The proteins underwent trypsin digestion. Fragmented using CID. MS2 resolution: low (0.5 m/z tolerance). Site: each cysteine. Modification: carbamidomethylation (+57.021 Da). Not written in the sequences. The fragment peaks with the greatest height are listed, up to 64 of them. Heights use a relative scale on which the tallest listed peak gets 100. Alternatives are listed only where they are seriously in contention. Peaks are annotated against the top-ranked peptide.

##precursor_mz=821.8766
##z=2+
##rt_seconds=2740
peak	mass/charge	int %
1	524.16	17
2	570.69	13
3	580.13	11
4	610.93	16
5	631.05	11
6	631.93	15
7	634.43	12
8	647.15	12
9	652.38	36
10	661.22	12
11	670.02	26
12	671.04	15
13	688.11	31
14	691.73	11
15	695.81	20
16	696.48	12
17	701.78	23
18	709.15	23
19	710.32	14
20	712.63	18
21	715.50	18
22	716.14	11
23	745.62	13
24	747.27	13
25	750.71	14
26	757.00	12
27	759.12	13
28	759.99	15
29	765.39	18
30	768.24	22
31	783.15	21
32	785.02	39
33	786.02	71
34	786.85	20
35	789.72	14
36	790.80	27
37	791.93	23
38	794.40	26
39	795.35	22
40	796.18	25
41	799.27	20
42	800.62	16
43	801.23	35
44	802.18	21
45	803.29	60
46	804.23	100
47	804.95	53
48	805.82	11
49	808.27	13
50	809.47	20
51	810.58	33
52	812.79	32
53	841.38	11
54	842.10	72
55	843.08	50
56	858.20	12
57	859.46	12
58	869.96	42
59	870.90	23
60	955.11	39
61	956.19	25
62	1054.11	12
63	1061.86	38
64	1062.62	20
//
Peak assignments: 785.02 (y7+), 842.10 (y8+ +G), 955.11 (y9+ +I), 1054.11 (y10+ +V), 688.11 (b7+), 801.23 (b8+ +I), 858.20 (b9+ +G), 783.15 (b8-H2O+), 670.02 (y6+ or b7-H2O+), 812.79 (prec-H2O++), 802.18 (b8+ iso1), 843.08 (y8+ iso1), 956.19 (y9+ iso1)
Ranking: {"SSVEDAVIGDTSGDYK": "90%"}
Mods: none
Chemical formula: C68H107N17O30
Calculated monoisotopic mass: 1641.7370 Da
Precursor error: +1.0 ppm
Matched intensity: 27%
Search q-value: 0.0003
Measured neutral mass: 1641.739 Da
Order not fixed by the main ion series: S1-A6, D10-K16